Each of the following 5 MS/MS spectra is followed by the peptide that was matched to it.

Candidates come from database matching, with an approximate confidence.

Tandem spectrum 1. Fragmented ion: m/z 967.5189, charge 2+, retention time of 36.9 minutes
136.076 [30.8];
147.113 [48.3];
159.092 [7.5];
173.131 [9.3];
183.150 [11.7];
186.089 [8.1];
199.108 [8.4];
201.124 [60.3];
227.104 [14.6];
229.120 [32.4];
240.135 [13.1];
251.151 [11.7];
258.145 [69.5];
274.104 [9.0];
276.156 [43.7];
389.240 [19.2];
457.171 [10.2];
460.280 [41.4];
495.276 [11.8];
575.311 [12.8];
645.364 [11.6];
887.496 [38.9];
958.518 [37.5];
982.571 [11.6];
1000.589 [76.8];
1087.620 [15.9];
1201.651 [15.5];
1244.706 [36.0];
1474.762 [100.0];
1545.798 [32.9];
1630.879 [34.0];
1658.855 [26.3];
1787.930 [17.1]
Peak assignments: y1 147.11, y2 276.16, y3 389.24, y4 460.28, y5 575.31, b2 229.12, b7 887.50, b8 1000.59, b9 1087.62, b10 1201.65, b13 1474.76, b14 1545.80, b16 1787.93, y2-H2O 258.15, b8-H2O 982.57, a2 201.12, parent-H2O++ 958.52, NA internal 186.09, ASD internal 274.10
Proposed peptide: EVFIRELISNASDALEK, probability 99%
Precursor mass error: +3.9 ppm; From protein: Heat shock protein 75 kDa, mitochondrial (TRAP1, Q12931); Stretches of unproven order: E1-V2, F3-L7, A11-S12

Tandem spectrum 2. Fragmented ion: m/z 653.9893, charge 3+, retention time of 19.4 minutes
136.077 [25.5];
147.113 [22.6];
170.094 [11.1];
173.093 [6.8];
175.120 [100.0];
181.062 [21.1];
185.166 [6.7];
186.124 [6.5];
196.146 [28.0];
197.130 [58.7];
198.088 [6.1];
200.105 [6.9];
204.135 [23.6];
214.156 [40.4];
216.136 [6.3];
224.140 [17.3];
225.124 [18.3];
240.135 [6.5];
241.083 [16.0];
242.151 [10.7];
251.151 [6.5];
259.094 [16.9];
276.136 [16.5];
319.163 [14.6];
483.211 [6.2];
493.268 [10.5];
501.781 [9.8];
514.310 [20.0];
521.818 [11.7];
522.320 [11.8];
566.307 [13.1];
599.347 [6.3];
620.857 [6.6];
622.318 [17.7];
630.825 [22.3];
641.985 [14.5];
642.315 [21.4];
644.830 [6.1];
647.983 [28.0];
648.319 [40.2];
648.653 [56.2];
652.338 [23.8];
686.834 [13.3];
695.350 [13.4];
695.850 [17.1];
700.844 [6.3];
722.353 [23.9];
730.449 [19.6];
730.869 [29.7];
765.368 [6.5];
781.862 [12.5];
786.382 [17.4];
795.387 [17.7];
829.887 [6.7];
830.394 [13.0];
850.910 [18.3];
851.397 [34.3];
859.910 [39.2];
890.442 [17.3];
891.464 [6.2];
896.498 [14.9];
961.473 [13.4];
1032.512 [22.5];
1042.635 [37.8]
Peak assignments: y1 175.12, y9++ 501.78, y10++ 566.31, y11++ 630.83, y12++ 695.35, y13++ 730.87, y14++ 795.39, y15++ 859.91, b2 242.15, y9-NH3++ 493.27, y11-NH3++ 622.32, y12-NH3++ 686.83, y13-NH3++ 722.35, y14-H2O++ 786.38, y15-H2O++ 850.91, y15-NH3++ 851.40, b2-H2O 224.14, b2-NH3 225.12, b4-NH3 483.21, a2 214.16, parent-H2O+++ 647.98, parent-NH3+++ 648.32, AT internal 173.09, EE-H2O internal 241.08, EE internal 259.09, parent-NH3+++ isotope 648.65, y12++ isotope 695.85
Proposed peptide: QLEEAEEEATRANASRR, probability 99%
Precursor mass error: +2.8 ppm; From protein: Myosin-10 (MYH10, P35580); Stretches of unproven order: Q1-L2, A9-R16

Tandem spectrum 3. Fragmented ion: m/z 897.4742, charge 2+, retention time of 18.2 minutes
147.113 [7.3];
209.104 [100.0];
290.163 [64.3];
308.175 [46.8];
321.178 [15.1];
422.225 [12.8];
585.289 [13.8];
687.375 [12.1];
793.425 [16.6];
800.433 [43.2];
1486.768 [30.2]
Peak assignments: y1 147.11, y3 321.18, y4 422.23, y5 585.29, y14 1486.77, y15++ 793.43, b2 209.10, b3 308.18, b3-H2O 290.16
Proposed peptide: HAVSEGTKAVTKYTSSK, probability 90%
Precursor mass error: +1.1 ppm; Stretches of unproven order: H1-A2, S4-K12

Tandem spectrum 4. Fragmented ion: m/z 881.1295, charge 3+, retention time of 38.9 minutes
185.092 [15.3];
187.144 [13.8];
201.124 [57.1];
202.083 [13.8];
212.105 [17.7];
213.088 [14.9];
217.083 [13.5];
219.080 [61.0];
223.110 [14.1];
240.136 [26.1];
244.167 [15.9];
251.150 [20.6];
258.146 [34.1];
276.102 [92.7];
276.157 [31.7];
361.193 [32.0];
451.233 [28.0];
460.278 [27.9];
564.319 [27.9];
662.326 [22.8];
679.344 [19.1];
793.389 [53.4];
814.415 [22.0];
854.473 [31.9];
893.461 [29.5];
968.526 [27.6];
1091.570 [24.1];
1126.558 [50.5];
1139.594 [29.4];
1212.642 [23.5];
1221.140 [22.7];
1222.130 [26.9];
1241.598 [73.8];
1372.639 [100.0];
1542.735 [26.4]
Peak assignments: y2 276.16, y4 460.28, y20++ 1139.59, y21++ 1221.14, b2 201.12, b14++ 854.47, b19++ 1091.57, y2-H2O 258.15
Proposed peptide: SLYSEKEVFIRELISNASDALEK, probability 90%
Precursor mass error: +0.8 ppm; From protein: Heat shock protein 75 kDa, mitochondrial (TRAP1, Q12931); Stretches of unproven order: S1-L2, S4-I14, S15-D19, A20-L21, E22-K23

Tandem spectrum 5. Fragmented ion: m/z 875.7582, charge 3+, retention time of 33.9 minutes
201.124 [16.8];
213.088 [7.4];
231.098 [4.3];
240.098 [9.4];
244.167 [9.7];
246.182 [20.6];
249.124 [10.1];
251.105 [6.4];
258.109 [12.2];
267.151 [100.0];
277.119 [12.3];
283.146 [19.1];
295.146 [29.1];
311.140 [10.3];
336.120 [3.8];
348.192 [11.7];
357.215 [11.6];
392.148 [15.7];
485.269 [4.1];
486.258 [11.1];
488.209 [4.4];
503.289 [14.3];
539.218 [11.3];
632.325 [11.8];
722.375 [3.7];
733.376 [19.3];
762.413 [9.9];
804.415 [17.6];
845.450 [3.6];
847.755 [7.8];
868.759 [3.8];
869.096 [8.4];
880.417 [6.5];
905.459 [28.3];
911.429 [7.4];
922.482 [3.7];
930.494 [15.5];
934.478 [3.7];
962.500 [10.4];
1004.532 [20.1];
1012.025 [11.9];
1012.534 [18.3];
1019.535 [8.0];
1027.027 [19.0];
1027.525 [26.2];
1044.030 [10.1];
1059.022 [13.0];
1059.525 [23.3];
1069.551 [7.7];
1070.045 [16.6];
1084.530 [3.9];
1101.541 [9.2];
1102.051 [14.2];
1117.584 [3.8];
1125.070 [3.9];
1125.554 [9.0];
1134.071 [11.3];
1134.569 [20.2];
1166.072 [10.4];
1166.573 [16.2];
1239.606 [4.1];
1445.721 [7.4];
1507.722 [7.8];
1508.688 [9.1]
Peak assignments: y2 246.18, y4 503.29, y5 632.33, y6 733.38, y7 804.42, y8 905.46, y9 1004.53, y17++ 962.50, y18++ 1044.03, y19++ 1101.54, y20++ 1166.07, y21++ 1239.61, b2 295.15, b4 539.22, b15++ 911.43, y3-H2O 357.22, y4-H2O 485.27, y4-NH3 486.26, y19-CH4SO++ 1069.55, y20-CH4SO++ 1134.07, a2 267.15, VT internal 201.12, TE-H2O internal 213.09, TE internal 231.10, EQ-H2O internal 240.10, FE-CO internal 249.12, EQ internal 258.11, FE internal 277.12, DYG internal 336.12, FED internal 392.15, y19-CH4SO++ isotope 1070.05, y19++ isotope 1102.05, y20-CH4SO++ isotope 1134.57, y20++ isotope 1166.57
Proposed peptide: FFEDYGLFM[Oxidation]REGIVTATEQEVK, probability 99%
Precursor mass error: +2.3 ppm; From protein: Heat shock protein 75 kDa, mitochondrial (TRAP1, Q12931); Stretches of unproven order: G6-I13, Q19-E20, V21-K22

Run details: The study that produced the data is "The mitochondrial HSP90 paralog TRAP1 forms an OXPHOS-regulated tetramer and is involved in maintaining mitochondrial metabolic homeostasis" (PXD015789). The material is from Homo sapiens. The sample: strain: HEK293T; material: mitochondrial lysate pull-down; treatment: bait: TRAP1 wild type. Proteins were digested with trypsin. How were the spectra acquired? On Q Exactive, using HCD.